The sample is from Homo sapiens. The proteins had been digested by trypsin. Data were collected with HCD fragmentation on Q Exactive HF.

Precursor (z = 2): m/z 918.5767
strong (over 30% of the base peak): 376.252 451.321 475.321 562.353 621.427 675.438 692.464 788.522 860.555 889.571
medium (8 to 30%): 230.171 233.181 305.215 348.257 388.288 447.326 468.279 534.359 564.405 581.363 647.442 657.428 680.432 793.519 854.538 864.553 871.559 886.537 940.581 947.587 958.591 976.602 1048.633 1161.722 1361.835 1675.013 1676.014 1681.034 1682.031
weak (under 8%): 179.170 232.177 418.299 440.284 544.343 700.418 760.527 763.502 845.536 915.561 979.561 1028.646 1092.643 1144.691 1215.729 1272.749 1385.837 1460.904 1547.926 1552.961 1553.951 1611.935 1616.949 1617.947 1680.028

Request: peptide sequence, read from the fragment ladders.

For the precursor at m/z 918.5767 in charge state 2+, the neutral mass is 1835.139 Da.

In the y series, reading runs from the C-terminus and begins at water plus a proton (19.018):
y1 451.321: +432.303 = K(+304.21)
y2 564.405: +113.084 = L/I
y3 621.427: +57.022 = G
y4 692.464: +71.037 = A
y5 763.502: +71.038 = A
y6 860.555: +97.053 = P
y7 947.587: +87.032 = S
y8 1048.633: +101.046 = T
y9 1161.722: +113.089 = L/I
y11 1361.835: +200.113 = perhaps L/I + S, or T + V (order unknown)
y12 1460.904: +99.069 = V
From the final y ion to the whole peptide (MH+): 375.24 = A with the terminal +304.21

We read the b series from the N-terminus, starting from a proton (1.007):
b1 376.252: +375.245 = A with the terminal +304.21
b2 475.321: +99.069 = V
b3 562.353: +87.032 = S
b4 675.438: +113.085 = L/I
b5 788.522: +113.084 = L/I
b6 889.571: +101.049 = T
b7 976.602: +87.031 = S
b9 1144.691: +168.089 = perhaps A + P (order unknown)
b10 1215.729: +71.038 = A
b11 1272.749: +57.020 = G
b12 1385.837: +113.088 = L/I
From the last b ion up to MH+ less water: 432.30 = K(+304.21)

The matched sequence, (+304.21)-AVSLLTSPAAGIK(+304.21), has a theoretical mass of 1835.138 Da. Caveat: nothing in these steps tells L from I.

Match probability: 0.99
Matched peaks:
m/z 305.215: whole tag
m/z 348.257: a_1
m/z 376.252: b_1
m/z 447.326: a_2
m/z 451.321: y_1
m/z 475.321: b_2
m/z 534.359: a_3
m/z 544.343: b_3-H2O
m/z 562.353: b_3
m/z 564.405: y_2
m/z 581.363: y_9(2+)
m/z 621.427: y_3
m/z 647.442: a_4
m/z 657.428: b_4-H2O
m/z 675.438: b_4
m/z 692.464: y_4
m/z 760.527: a_5
m/z 763.502: y_5
m/z 788.522: b_5
m/z 860.555: y_6
m/z 871.559: b_6-H2O
m/z 889.571: b_6
m/z 947.587: y_7
m/z 958.591: b_7-H2O
m/z 976.602: b_7
m/z 1048.633: y_8
m/z 1144.691: b_9
m/z 1161.722: y_9
m/z 1215.729: b_10
m/z 1272.749: b_11
m/z 1361.835: y_11
m/z 1385.837: b_12
m/z 1460.904: y_12